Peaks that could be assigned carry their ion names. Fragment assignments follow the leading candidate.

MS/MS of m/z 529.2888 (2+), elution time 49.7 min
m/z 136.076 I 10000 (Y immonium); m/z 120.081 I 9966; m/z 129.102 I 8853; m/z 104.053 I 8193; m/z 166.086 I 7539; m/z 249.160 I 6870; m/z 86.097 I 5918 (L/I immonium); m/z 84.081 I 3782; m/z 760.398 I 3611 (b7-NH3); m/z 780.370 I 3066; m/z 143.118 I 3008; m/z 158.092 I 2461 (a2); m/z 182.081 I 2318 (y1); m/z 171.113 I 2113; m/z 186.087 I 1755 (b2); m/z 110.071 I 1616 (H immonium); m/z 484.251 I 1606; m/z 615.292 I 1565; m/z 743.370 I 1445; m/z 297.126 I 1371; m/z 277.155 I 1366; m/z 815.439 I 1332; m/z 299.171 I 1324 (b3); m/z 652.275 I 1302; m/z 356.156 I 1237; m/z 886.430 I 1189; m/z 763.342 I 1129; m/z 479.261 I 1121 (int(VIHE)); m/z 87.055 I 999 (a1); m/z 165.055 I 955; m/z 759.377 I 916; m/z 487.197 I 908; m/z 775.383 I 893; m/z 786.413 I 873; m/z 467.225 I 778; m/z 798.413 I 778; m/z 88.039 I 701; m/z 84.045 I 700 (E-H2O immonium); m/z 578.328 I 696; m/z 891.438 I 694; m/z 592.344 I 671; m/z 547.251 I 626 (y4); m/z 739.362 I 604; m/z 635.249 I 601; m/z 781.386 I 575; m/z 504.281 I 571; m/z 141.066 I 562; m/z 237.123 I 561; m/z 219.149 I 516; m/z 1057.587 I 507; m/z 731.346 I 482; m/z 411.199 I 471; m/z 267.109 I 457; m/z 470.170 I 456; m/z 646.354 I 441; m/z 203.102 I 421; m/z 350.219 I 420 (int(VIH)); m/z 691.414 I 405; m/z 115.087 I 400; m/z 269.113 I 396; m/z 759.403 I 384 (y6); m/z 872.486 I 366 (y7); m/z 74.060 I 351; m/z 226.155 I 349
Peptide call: NAIVIHEVY
ID confidence: confident, 98%
Formula: C49H76N12O14; Precursor error: +2.5 ppm; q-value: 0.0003; Species: Homo sapiens; Neutral mass: 1056.563 Da; Order taken from the database: N1-A2, V4-I5, H6-V8
Likely interfering peptide: YLKPSGNMF, 2+, precursor 528.76. Ions: 166.086 y1, 277.155 b2, 297.126 y2, 646.354 b6, 652.275 y6, 780.370 y7, 891.438 b8

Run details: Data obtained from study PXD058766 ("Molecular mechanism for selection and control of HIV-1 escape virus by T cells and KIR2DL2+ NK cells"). Species listed for the study: Homo sapiens and Human immunodeficiency virus 1. The sample: strain: CD4.221-C*12:02; material: B lymphoblastoid cells; treatment: HIV-1 NL4-3 PolV472A infection; genotype: virus Pol V472A mutant; time: 3 days post infection; extract: HLA class I peptides (W6/32 immunoprecipitation); fraction: even fraction pool. Undigested sample; no protease applied. The instrument was Q Exactive HF.